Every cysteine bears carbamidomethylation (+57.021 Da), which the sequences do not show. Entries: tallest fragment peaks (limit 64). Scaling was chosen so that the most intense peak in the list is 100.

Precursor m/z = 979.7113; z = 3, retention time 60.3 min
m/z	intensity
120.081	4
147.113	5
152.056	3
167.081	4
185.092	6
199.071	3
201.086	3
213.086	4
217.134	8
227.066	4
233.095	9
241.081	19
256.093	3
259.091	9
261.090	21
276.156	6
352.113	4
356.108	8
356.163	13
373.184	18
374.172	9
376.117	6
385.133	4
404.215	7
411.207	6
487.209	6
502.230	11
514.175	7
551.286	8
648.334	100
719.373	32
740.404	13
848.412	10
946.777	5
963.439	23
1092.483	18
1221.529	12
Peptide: EMLMEDVGS(ph)EEEQEEEDEAPFQEK, secure, 99%
Modifications: phosphorylation on S9 | Chemical formula: C117H178N27O55PS2 | Calculated monoisotopic mass: 2936.1141 Da | Precursor error: -0.7 ppm | Share of listed intensity explained: 81% | Cleavages seen: 12 of 23 | Stretches of unproven order: E1-M2, M4-E14
Matched peaks:
120.081	4	immonium F
147.113	5	y1
152.056	3	?
167.081	4	?
185.092	6	?
199.071	3	?
201.086	3	EA internal
213.086	4	?
217.134	8	?
227.066	4	?
233.095	9	a2
241.081	19	EE-H2O internal
256.093	3	?
259.091	9	EE internal
261.090	21	b2
276.156	6	y2
352.113	4	?
356.108	8	?
356.163	13	b3-H2O
373.184	18	PFQ internal
374.172	9	b3
376.117	6	MED internal
385.133	4	?
404.215	7	y3
411.207	6	?
487.209	6	b4-H2O
502.230	11	PFQE internal
514.175	7	?
551.286	8	y4
648.334	100	y5
719.373	32	y6
740.404	13	?
848.412	10	y7
946.777	5	?
963.439	23	y8
1092.483	18	y9
1221.529	12	y10

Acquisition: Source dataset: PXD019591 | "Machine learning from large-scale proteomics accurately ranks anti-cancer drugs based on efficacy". The sample material stems from Homo sapiens. Sample details: material: cancer cell line. Proteins were proteolysed with trypsin. Source instrument: Q Exactive Plus.